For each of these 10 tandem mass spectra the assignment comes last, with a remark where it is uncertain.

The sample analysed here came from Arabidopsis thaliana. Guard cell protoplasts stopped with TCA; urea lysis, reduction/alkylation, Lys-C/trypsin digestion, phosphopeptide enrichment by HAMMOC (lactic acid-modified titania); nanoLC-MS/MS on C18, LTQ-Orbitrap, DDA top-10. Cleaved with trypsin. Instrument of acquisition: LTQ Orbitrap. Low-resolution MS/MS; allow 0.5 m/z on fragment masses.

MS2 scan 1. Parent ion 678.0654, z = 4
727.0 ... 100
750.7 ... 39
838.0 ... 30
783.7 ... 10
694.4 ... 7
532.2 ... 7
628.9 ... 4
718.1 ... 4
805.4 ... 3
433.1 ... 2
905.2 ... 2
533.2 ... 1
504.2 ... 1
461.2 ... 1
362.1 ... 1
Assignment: VVYVAPPRPPS(ph)PVREGSEEGSS(ph)PR (0.25) / VVYVAPPRPPSPVREGS(ph)EEGSS(ph)PR (0.10) / VVYVAPPRPPSPVREGSEEGS(ph)S(ph)PR (0.10) / VVYVAPPRPPS(ph)PVREGSEEGS(ph)SPR (0.05)
Too few site-determining ions to place the modification firmly.
What each peak is for the leading candidate: b3 = 362.1 | b4 = 461.2 | b5 = 532.2 | b5 13C = 533.2 | y19^3 = 727.0 | y20^3 or y21-H3PO4^3 = 750.7 | y21^3 = 783.7 | y22^3 or y23-H3PO4^3 = 838.0

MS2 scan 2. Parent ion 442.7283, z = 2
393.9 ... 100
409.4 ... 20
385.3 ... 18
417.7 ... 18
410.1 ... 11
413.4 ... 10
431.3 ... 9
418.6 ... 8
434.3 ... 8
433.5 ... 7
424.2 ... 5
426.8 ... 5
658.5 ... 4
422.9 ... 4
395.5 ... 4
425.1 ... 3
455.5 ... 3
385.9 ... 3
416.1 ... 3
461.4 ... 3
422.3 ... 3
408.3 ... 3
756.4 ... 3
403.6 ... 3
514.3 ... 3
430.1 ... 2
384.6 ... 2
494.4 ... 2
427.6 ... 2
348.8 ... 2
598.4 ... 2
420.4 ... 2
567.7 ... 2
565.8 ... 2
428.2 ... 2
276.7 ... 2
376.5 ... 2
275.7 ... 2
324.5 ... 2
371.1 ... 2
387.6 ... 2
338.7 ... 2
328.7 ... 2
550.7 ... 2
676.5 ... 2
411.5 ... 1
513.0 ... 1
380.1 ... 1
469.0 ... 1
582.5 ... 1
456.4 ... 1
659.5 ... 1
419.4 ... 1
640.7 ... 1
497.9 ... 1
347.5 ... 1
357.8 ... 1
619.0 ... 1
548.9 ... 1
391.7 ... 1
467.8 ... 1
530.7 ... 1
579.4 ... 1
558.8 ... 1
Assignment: KLES(ph)SLK (0.55) / KLESS(ph)LK (0.35)
Too few site-determining ions to place the modification firmly.
What each peak is for the leading candidate: parent-H3PO4^2 = 393.9 | y4 = 514.3 | y6-H3PO4 = 658.5 | y6-H3PO4 13C = 659.5 | y6 = 756.4

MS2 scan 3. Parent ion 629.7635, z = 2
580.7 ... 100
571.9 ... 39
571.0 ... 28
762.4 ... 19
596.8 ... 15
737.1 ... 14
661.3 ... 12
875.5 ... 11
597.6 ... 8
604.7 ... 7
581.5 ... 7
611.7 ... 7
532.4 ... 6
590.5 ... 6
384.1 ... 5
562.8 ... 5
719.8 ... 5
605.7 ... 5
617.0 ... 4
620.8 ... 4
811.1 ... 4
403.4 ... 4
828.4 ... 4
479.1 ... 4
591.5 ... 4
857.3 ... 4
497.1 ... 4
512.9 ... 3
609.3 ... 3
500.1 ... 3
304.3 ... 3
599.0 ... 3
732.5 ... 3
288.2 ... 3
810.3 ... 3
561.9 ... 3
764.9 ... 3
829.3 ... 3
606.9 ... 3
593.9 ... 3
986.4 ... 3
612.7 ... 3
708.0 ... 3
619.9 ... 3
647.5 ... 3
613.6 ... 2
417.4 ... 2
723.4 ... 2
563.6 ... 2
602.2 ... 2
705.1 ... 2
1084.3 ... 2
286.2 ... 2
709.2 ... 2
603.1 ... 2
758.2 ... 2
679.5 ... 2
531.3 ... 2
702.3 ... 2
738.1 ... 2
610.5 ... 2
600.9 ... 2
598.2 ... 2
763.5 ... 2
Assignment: S(ph)SELTEEVER (0.60) / SS(ph)ELTEEVER (0.40)
Too few site-determining ions to place the modification firmly.
What each peak is for the leading candidate: b3 = 384.1 | y3 = 403.4 | b4-H2O = 479.1 | b4 = 497.1 | y4 = 532.4 | parent-H3PO4^2 = 580.7 | b5 = 598.2 | y5 = 661.3 | y6 = 762.4 | y6 13C = 763.5 | a7 = 828.4 | b8-H3PO4 = 857.3 | y7 = 875.5 | b9-H3PO4 = 986.4 | b9 = 1084.3

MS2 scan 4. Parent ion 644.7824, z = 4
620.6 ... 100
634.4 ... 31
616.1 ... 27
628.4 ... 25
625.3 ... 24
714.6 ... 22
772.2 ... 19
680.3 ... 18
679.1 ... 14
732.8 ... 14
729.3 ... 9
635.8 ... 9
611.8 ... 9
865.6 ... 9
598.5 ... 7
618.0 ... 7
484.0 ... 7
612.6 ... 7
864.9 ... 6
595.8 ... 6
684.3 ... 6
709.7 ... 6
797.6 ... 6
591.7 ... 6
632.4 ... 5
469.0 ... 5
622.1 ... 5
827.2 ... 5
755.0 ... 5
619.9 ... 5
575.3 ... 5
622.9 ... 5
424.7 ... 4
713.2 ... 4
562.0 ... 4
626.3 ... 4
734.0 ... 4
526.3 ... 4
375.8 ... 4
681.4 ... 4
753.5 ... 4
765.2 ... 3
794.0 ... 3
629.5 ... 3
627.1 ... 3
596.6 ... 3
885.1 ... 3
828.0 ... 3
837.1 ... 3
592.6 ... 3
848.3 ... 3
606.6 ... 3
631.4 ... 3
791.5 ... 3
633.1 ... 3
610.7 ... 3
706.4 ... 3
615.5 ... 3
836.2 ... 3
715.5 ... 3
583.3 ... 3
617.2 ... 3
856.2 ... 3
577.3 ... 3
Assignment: VS(ph)NKSHDWDASSSETGKPSFSSR (0.50) / VSNKS(ph)HDWDASSSETGKPSFSSR (0.50)
Too few site-determining ions to place the modification firmly.
What each peak is for the leading candidate: parent-H3PO4^4 = 620.6 | y12^2 = 635.8 | y13^2 = 679.1 | y6 = 680.3 | y6 13C = 681.4 | y14^2 = 714.6 | y15^2 = 772.2 | b7 = 848.3 | y8 = 865.6

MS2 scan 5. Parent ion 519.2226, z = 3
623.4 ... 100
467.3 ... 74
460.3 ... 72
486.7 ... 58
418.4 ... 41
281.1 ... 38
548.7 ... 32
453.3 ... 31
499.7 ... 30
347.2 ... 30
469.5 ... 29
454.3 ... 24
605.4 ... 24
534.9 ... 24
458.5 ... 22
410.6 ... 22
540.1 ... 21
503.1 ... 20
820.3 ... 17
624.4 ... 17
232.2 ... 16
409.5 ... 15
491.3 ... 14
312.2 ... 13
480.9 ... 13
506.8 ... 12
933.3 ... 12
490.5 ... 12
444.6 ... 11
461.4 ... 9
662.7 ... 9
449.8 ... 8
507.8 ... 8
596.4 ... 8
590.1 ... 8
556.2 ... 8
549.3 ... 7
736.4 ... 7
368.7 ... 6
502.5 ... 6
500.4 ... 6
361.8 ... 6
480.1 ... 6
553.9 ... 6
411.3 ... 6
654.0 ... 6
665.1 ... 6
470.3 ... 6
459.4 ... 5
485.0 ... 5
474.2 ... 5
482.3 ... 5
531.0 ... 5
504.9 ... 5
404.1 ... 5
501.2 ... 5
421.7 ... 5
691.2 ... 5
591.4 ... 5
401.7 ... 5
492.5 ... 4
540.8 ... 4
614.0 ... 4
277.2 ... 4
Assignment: S(ph)QSHGNELYLDGR (0.55) / SQS(ph)HGNELYLDGR (0.45)
Too few site-determining ions to place the modification firmly.
What each peak is for the leading candidate: y2 = 232.2 | y5^2 = 312.2 | y3 = 347.2 | b7-H3PO4^2 = 361.8 | y6^2 = 368.7 | b7^2 = 410.6 | b8-H3PO4^2 = 418.4 | b8-H2O^2 = 458.5 | y4 = 460.3 | y4 13C = 461.4 | b8^2 = 467.3 | parent-H3PO4^3 = 486.7 | y8^2 = 490.5 | b9-H3PO4^2 = 499.7 | b4-NH3 = 503.1 | b9^2 = 548.7 | b10-H3PO4^2 = 556.2 | b10^2 or y5-H2O = 605.4 | b11-H3PO4^2 = 614.0 | y5 = 623.4 | y5 13C = 624.4 | b11^2 = 662.7 | y6 = 736.4 | b7 = 820.3 | b8 = 933.3

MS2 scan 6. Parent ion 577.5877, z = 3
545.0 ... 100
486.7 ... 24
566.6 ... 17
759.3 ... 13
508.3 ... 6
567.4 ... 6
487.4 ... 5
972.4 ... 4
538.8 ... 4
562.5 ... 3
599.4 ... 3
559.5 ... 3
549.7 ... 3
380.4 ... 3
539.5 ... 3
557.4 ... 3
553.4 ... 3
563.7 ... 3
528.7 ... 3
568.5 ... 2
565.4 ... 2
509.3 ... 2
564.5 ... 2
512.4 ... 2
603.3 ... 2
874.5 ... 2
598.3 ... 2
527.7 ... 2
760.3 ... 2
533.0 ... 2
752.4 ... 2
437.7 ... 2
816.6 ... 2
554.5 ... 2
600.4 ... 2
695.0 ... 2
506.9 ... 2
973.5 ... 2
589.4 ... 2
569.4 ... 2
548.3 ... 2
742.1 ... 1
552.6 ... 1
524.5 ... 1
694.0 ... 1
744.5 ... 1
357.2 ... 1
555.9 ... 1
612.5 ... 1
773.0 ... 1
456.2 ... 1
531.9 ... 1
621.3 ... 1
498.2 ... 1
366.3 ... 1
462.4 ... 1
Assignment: VKEELC(cam)PS(ph)SLPS(ph)PK (0.65) / VKEELC(cam)PSS(ph)LPS(ph)PK (0.35)
Too few site-determining ions to place the modification firmly.
What each peak is for the leading candidate: b6^2 = 380.4 | y8^2 = 486.7 | y4 = 508.3 | y4 13C = 509.3 | b8^2 = 512.4 | parent-H3PO4^3 = 545.0 | y9^2 = 566.6 | b5 = 599.4 | b5 13C = 600.4 | b6 = 759.3 | b6 13C = 760.3 | y8-H3PO4 = 874.5 | y8 = 972.4 | y8 13C = 973.5

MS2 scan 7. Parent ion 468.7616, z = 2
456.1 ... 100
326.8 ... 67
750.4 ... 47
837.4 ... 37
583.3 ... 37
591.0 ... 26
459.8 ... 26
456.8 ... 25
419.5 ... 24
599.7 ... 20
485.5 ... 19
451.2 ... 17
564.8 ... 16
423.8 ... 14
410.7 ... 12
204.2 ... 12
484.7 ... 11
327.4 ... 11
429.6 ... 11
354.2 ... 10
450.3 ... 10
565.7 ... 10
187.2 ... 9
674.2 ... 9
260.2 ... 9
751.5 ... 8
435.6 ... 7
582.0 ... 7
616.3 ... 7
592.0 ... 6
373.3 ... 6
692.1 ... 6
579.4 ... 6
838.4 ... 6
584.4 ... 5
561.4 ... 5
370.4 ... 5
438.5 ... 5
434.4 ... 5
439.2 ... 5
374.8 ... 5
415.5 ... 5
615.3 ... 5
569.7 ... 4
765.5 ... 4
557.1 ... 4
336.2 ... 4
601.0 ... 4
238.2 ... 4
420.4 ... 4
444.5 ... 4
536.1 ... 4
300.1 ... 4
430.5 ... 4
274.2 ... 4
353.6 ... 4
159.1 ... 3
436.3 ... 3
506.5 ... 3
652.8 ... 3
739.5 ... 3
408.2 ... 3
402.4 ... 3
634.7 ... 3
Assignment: VSS(ph)PLLLK (0.99)
Mods: phosphorylation on S3
Error: -0.7 ppm
Cleavages seen: 6 of 7
What each peak is: a2 = 159.1 | b2 = 187.2 | y2 = 260.2 | y6-H3PO4^2 = 326.8 | b3-H2O = 336.2 | b3 = 354.2 | y3 = 373.3 | y7^2 = 419.5 | b4 = 451.2 | parent-H2O^2 = 459.8 | b6-H3PO4 = 579.4 | y5 = 583.3 | y5 13C = 584.4 | y7-H3PO4 = 739.5 | y6 = 750.4 | y6 13C = 751.5 | y7 = 837.4 | y7 13C = 838.4

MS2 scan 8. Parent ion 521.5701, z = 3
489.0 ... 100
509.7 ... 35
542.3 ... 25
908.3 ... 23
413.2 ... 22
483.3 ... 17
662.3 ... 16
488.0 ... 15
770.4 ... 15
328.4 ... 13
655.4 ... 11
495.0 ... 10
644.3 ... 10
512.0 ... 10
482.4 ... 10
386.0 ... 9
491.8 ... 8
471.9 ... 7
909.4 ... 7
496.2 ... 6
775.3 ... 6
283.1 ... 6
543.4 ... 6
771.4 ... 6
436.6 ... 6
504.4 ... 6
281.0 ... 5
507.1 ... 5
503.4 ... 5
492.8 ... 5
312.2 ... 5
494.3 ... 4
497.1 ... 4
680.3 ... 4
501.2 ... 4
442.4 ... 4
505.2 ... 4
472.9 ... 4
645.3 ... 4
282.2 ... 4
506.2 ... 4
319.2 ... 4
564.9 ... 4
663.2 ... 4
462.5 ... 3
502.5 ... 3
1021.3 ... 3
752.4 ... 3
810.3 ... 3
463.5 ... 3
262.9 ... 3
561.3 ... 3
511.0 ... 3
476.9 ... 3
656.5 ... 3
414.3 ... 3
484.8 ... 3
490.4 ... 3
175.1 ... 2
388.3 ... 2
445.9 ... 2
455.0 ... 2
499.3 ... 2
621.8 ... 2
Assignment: (pyro)-QRS(ph)GSTLDLETHR (0.85) / (pyro)-QRSGS(ph)TLDLETHR (0.10)
Too few site-determining ions to place the modification firmly.
Mods: cyclisation to pyroglutamate on the N-terminus and phosphorylation on S3
Error: -0.1 ppm
Cleavages seen: 8 of 12
What each peak is for the leading candidate: y1 = 175.1 | y2 = 312.2 | y5^2 = 328.4 | y6^2 = 386.0 | y3 = 413.2 | y3 13C = 414.3 | y7^2 = 442.4 | parent-H3PO4^3 = 489.0 | y4 = 542.3 | y4 13C = 543.4 | y10^2 = 564.9 | y5 = 655.4 | y5 13C = 656.5 | b6-H2O = 662.3 | b6 = 680.3 | y6 = 770.4 | y6 13C = 771.4 | b7-H2O = 775.3 | b8 = 908.3 | b8 13C = 909.4

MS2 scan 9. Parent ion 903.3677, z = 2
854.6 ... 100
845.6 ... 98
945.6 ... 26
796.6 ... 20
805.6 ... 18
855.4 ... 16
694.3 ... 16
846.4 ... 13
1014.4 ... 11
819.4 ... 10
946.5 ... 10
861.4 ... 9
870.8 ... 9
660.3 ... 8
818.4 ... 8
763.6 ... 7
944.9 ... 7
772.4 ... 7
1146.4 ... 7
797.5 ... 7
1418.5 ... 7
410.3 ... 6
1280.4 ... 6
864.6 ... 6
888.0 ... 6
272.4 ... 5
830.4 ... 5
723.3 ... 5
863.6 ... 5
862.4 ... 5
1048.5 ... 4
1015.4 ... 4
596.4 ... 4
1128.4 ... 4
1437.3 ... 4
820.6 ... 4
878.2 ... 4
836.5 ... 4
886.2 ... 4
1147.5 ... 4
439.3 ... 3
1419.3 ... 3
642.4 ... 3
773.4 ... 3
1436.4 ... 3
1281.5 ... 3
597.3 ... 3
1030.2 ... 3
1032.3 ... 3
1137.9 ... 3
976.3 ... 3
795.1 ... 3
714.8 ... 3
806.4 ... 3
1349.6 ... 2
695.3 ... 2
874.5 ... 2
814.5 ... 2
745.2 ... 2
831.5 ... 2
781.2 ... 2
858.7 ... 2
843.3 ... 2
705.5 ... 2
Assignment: FDFLHGIDS(ph)PASS(ph)PR (0.85) / FDFLHGIDS(ph)PAS(ph)SPR (0.10)
Too few site-determining ions to place the modification firmly.
Mods: phosphorylation on S9 and phosphorylation on S13
Error: -0.8 ppm
Cleavages seen: 9 of 14
What each peak is for the leading candidate: y2 = 272.4 | b3 = 410.3 | y3 = 439.3 | y6-H3PO4 = 596.4 | b5 = 660.3 | y6 = 694.3 | y6 13C = 695.3 | y13^2 = 772.4 | b7 = 830.4 | b7 13C = 831.5 | y7-H2O = 843.3 | parent-H3PO4^2 = 854.6 | y7 = 861.4 | y7 13C = 862.4 | y8-H3PO4 = 878.2 | b8 = 945.6 | b8 13C = 946.5 | y8 = 976.3 | b9-H3PO4 = 1014.4 | b9-H3PO4 13C = 1015.4 | y10-H3PO4 = 1048.5 | y10-H2O = 1128.4 | y10 = 1146.4 | y10 13C = 1147.5 | b11 = 1280.4 | b11 13C = 1281.5 | b12-H2O = 1349.6 | b13-H3PO4 = 1436.4

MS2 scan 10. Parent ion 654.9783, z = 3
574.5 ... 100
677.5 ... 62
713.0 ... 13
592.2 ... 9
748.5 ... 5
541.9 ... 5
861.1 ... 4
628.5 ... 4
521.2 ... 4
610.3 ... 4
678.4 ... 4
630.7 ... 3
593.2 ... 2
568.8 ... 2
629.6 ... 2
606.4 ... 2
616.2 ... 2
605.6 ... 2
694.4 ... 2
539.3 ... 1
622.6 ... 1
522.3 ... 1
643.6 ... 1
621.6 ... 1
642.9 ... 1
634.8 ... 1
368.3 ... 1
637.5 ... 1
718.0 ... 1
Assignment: ELPQAAPPGLGS(ph)PHQNNR (0.90)
Mods: phosphorylation on S12
Error: +1.1 ppm
Cleavages seen: 3 of 17
What each peak is: b5-H2O = 521.2 | b5-H2O 13C = 522.3 | y16^3 = 574.5 | b6-H2O = 592.2 | b6 = 610.3 | y12^2 = 677.5 | y13^2 = 713.0 | y16^2 = 861.1